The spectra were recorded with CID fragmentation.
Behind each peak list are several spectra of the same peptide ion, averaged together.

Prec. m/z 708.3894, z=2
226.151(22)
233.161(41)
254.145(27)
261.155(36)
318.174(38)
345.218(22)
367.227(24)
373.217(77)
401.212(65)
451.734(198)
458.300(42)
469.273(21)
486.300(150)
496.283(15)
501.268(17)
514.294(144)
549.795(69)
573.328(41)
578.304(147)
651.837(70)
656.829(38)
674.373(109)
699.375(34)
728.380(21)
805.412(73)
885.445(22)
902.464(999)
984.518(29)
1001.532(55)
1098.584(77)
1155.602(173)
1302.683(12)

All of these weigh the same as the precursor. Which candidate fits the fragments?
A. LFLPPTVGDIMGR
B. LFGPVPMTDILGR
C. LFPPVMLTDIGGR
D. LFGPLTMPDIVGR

It is B, LFGPVPMTDILGR. Matched b and y ions by option: 5 for A, 17 for B, 5 for C and 10 for D.

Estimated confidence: near certain
Peak assignments: a2 = 233.161; internal-GPV = 254.145; b2 = 261.155; b3 = 318.174; y3 = 345.218; internal-FGPV = 401.212; y8²⁺ = 451.734; y4 = 458.300; a5 = 486.300; b5-H2O = 496.283; y9²⁺ = 501.268; b5 = 514.294; y10²⁺ = 549.795; y5 = 573.328; y11²⁺ = 578.304; y12²⁺ = 651.837; y6 = 674.373; prec-H2O²⁺ = 699.375; y7 = 805.412; y8-NH3 = 885.445; y8 = 902.464; y9 = 1001.532; y10 = 1098.584; y11 = 1155.602